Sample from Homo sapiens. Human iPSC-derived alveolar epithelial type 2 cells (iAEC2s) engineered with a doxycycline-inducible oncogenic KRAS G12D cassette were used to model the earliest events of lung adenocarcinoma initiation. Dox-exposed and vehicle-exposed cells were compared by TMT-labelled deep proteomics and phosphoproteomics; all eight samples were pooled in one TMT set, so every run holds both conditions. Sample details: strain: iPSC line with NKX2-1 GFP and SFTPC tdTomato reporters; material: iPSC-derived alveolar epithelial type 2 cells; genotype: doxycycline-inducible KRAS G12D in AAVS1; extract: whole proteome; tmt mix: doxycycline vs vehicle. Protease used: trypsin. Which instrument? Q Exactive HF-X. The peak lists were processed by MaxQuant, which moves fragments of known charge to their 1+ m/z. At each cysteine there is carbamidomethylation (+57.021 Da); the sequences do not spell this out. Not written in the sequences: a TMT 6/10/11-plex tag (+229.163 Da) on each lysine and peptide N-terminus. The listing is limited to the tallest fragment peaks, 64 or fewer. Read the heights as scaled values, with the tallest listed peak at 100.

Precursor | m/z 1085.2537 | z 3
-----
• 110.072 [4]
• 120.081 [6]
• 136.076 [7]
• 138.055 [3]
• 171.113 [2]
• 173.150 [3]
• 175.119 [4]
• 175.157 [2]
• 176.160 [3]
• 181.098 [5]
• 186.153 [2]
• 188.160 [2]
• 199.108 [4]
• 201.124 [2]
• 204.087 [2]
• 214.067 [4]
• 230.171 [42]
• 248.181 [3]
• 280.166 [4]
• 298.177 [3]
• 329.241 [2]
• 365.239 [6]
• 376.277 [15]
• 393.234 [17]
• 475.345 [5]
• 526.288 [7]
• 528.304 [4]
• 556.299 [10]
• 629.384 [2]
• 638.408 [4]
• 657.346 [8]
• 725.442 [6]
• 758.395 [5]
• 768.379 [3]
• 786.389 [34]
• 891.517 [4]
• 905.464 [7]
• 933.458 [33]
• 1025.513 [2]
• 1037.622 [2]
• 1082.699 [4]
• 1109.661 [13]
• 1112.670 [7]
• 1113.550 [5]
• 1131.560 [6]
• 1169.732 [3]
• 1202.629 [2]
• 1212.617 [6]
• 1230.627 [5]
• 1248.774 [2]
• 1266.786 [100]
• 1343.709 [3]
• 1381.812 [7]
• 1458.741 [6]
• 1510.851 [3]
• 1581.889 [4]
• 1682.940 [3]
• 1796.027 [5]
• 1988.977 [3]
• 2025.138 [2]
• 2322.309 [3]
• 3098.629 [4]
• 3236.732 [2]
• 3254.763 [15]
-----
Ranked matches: {"YYTEFPTVLDITAEDPSKSYVK": "99%"}
Formula: C143[13C]12H236N27[15N]3O45
Monoisotopic mass: 3252.7414 Da
Precursor error: -0.7 ppm
Share of listed intensity explained: 83%
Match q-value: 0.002
Protein: Histone acetyltransferase type B catalytic subunit (HAT1, O14929)
Order taken from the database: P6-T7
Fragment ions:
120.081: F immonium
136.076: Y immonium
171.113: internal PT-CO
181.098: internal PT-H2O
199.108: internal PT
201.124: internal TV
230.171: tag ion
280.166: internal PTV-H2O
298.177: internal PTV
365.239: a1
376.277: y1
393.234: b1
475.345: y2
526.288: internal PTVLD
528.304: a2
556.299: b2
629.384: internal PSKS
638.408: y3
657.346: b3
725.442: y4
758.395: a4
768.379: b4-H2O
786.389: b4
891.517: internal PSKSYV
905.464: a5
933.458: b5
1082.699: y5
1113.550: b7-H2O
1131.560: b7
1169.732: y6
1202.629: a8
1212.617: b8-H2O
1230.627: b8
1248.774: y7-H2O
1266.786: y7
1343.709: b9
1381.812: y8
1458.741: b10
1510.851: y9
1581.889: y10
1682.940: y11
1796.027: y12